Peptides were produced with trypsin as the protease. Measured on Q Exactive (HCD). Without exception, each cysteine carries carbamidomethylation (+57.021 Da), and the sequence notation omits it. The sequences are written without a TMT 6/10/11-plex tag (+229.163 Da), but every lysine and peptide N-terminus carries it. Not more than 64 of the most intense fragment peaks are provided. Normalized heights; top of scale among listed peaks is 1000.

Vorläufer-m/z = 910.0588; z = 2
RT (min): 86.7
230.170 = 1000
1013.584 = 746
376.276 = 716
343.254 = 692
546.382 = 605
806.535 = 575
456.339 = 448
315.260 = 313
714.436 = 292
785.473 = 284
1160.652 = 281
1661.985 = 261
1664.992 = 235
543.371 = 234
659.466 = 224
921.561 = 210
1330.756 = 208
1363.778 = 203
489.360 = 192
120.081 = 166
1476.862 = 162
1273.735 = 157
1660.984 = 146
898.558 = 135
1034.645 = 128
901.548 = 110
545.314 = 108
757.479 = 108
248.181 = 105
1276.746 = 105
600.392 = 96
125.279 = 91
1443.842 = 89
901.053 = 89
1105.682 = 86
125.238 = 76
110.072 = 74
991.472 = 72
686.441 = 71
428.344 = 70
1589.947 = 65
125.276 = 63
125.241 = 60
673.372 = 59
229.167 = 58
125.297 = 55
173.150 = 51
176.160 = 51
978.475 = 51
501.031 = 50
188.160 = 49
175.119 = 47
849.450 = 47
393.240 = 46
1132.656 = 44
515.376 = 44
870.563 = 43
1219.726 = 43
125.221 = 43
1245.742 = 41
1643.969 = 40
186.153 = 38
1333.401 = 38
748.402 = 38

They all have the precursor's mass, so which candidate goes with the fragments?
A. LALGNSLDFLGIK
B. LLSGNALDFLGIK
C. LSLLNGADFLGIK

Candidate B: LLSGNALDFLGIK. b and y ion matches: 16 for A, 24 for B and 16 for C.

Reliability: 0.99
Ions assigned: y1+ = 376.28, y2+ = 489.36, y3+ = 546.38, y4+ = 659.47, y5+ = 806.54, y6+ = 921.56, y7+ = 1034.65, y8+ = 1105.68, y9+ = 1219.73, y10+ = 1276.75, y11+ = 1363.78, y12+ = 1476.86, b1+ = 343.25, b2+ = 456.34, b3+ = 543.37, b4+ = 600.39, b5+ = 714.44, b6+ = 785.47, b7+ = 898.56, b8+ = 1013.58, b9+ = 1160.65, b10+ = 1273.74, b11+ = 1330.76, b12+ = 1443.84, a1+ = 315.26, a2+ = 428.34, a3+ = 515.38, a5+ = 686.44, a6+ = 757.48, a7+ = 870.56, a9+ = 1132.66, a10+ = 1245.74, p-H2O++ = 901.05, p-NH3++ = 901.55, F immonium = 120.08, intact tag = 230.17